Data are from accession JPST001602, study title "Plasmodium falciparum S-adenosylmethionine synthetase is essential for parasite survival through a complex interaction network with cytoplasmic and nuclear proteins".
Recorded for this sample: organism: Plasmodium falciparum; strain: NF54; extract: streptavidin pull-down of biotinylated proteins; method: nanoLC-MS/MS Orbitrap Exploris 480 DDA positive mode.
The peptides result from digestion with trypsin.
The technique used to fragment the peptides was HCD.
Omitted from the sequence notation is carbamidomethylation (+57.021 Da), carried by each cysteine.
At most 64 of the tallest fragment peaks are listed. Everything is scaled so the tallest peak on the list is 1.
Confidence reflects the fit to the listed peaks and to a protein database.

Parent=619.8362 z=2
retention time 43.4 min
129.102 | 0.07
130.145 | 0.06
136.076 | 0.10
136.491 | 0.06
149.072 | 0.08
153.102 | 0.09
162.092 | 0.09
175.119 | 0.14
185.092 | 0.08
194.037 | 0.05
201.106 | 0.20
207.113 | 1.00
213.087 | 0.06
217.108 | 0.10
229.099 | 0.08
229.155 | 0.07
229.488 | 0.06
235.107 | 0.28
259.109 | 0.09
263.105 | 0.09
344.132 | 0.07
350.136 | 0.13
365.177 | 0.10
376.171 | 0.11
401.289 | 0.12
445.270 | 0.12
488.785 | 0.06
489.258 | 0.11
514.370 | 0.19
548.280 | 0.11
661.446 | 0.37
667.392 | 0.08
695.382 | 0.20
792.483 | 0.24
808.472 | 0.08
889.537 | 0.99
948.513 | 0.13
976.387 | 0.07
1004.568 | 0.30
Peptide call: SFDPMFIIIR, 0.99
Elemental formula: C59H91N13O14S
Precursor mass error: +4.0 ppm
Matched intensity: 68%
Measured neutral mass: 1237.658 Da
What each peak is: 207.113 a2, 889.537 y7, 661.446 y5, 1004.568 y8, 235.107 b2, 792.483 y6, 514.370 y4, 175.119 y1, 350.136 b3, 401.289 y3, 445.270 y7 2+, 376.171 internal PMF, 489.258 internal PMFI, 263.105 internal FD, 185.092 internal DP-CO, 344.132 internal DPM, 213.087 internal DP